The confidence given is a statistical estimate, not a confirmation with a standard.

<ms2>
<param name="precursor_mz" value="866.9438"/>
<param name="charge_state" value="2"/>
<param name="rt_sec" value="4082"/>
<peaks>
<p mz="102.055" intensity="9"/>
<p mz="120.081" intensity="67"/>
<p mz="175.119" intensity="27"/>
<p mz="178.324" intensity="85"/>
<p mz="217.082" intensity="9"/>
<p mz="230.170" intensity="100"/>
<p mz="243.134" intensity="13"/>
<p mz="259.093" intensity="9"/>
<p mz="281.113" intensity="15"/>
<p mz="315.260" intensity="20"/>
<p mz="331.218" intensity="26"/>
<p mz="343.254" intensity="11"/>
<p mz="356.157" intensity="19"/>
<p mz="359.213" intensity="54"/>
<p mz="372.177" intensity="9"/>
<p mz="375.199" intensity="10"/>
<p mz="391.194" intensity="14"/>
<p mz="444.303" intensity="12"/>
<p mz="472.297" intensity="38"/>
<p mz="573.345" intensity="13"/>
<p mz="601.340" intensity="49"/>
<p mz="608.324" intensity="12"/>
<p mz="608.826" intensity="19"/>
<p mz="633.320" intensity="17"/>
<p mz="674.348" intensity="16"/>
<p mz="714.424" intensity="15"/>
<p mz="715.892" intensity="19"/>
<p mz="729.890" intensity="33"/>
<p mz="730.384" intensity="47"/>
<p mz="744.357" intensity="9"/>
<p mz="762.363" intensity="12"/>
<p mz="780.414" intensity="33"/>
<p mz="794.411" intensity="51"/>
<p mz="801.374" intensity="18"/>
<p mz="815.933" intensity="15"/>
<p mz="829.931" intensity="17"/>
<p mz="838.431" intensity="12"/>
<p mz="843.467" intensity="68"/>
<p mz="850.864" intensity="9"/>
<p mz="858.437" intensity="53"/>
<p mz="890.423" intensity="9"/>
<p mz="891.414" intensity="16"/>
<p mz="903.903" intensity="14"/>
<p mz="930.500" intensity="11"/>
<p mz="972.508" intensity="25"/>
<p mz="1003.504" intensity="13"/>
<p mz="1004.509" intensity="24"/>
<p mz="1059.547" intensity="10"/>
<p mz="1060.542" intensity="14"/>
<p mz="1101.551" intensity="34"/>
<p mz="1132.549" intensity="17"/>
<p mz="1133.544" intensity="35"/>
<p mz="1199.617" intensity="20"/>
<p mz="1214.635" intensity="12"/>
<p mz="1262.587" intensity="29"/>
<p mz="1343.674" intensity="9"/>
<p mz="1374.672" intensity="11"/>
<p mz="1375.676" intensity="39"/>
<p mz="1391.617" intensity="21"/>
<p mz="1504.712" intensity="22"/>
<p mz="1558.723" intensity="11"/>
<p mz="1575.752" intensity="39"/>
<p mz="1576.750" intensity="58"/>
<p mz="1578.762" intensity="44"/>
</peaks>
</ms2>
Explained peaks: 102.055 -> imm(E), 230.170 -> cleaved tag, 331.218 -> a1, 359.213 -> b1, 372.177 -> internal LEE, 444.303 -> a2, 472.297 -> b2, 573.345 -> a3, 601.340 -> b3, 608.324 -> b8²⁺, 674.348 -> y6, 730.384 -> b4, 843.467 -> b5, 858.437 -> prec-NH3²⁺, 890.423 -> y8, 930.500 -> b6, 1003.504 -> y9, 1059.547 -> b7, 1132.549 -> y10, 1374.672 -> y12
Top hit: (+229.16)-ELEELSERLEEAG
Confidence in the match: low
Lower-ranked matches: (+229.16)-ELEEISERLEEAG (low)
The I/L forms fit the peaks equally well.
Observed mass: 1731.873 Da

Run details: Derived from Mus musculus. Experimental condition: strain: C57BL/6J; material: quadriceps muscle; extract: TiO2 phosphopeptide enrichment (acetyl-lysine flow-through); sex: male; mixed groups: young, aged, aged + Corylin, pooled reference. Proteolytic enzyme: trypsin. Acquisition was done on Orbitrap Fusion Lumos.